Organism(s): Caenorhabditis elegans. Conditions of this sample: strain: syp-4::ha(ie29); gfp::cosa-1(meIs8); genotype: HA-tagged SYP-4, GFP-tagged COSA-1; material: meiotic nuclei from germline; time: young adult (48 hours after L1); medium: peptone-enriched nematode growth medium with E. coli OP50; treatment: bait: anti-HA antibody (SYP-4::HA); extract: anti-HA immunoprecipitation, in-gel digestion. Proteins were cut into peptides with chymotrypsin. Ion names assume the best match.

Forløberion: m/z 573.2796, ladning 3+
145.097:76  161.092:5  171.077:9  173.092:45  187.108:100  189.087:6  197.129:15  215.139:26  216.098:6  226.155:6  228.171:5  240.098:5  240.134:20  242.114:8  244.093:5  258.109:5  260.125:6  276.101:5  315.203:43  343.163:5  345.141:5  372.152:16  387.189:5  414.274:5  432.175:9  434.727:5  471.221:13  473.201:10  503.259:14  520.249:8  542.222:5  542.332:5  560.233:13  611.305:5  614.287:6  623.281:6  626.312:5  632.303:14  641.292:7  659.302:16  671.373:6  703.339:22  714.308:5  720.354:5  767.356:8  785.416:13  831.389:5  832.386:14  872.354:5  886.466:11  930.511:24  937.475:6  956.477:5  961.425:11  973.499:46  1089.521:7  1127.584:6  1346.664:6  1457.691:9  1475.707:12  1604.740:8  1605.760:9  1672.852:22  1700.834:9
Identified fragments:
| m/z | ion |
|---|---|
| 503.26 | y4 |
| 632.30 | y5 |
| 703.34 | y6 |
| 832.39 | y7 |
| 961.43 | y8 |
| 1089.52 | y9 |
| 1346.66 | y11 |
| 1475.71 | y12 |
| 614.29 | y5-18 |
| 1457.69 | y12-18 |
| 611.31 | b5-18 |
| 434.73 | b7-18^2 |
| 215.14 | a2 |
Interpretation: EIEKEKEEAEERAQ
Assignment confidence: 99%
PTMs: none
Chemical formula: C70H116N20O30
Monoisotopic mass: 1716.8166 Da
Precursor mass error: +0.2 ppm
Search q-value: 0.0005
Organism: Caenorhabditis elegans
Neutral mass: 1716.817 Da
Order taken from the database: E1-I2, K4-E5, E11-Q14